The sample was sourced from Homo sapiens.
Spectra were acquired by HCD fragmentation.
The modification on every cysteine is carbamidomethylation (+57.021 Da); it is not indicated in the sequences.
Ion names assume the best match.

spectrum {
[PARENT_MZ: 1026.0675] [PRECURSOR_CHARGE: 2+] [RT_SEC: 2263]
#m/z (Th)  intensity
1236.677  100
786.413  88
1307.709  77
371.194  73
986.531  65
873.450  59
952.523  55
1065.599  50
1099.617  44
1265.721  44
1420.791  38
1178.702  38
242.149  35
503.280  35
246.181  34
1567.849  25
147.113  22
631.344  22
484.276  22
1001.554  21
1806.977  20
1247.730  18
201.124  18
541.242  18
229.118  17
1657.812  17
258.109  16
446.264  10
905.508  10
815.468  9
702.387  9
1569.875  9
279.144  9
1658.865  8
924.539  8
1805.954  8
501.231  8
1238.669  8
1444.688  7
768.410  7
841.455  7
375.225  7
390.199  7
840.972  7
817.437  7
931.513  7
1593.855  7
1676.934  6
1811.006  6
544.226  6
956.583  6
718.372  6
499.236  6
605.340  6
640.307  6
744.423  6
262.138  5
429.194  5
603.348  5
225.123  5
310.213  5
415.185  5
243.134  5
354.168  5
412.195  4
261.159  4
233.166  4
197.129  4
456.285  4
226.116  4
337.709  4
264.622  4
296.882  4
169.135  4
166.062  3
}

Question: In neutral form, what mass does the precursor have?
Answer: Subtract 1.00728 from the m/z and multiply the result by 2: 2050.120 Da.

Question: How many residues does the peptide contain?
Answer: 18 residues.

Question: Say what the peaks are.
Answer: 147.113 y1, 201.124 internal-LS, 225.123 b2-NH3, 229.118 internal-EV, 233.166 internal-LF-CO, 242.149 b2, 243.134 internal-EL, 246.181 y2, 258.109 internal-QE, 261.159 internal-LF, 354.168 b3-NH3, 371.194 b3, 375.225 y3, 390.199 internal-ELF, 412.195 internal-PWGA, 446.264 y4, 456.285 a4, 484.276 b4, 503.280 y5, 541.242 internal-PWGAE, 603.348 a5, 631.344 b5, 640.307 internal-PWGAEV, 702.387 y13-NH3^2, 744.423 b6, 768.410 y7-H2O, 786.413 y7, 815.468 b7, 840.972 y15^2, 873.450 y8, 905.508 y16^2, 952.523 b8, 986.531 y9, 1065.599 b9, 1099.617 y10, 1178.702 b10, 1236.677 y11, 1247.730 b11-H2O, 1265.721 b11, 1307.709 y12, 1420.791 y13, 1567.849 y14, 1676.934 b15, 1805.954 b16

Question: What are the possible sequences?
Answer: LQELFLAHILSPWGAEVK
Estimated confidence: almost certain
Alternatives: n/a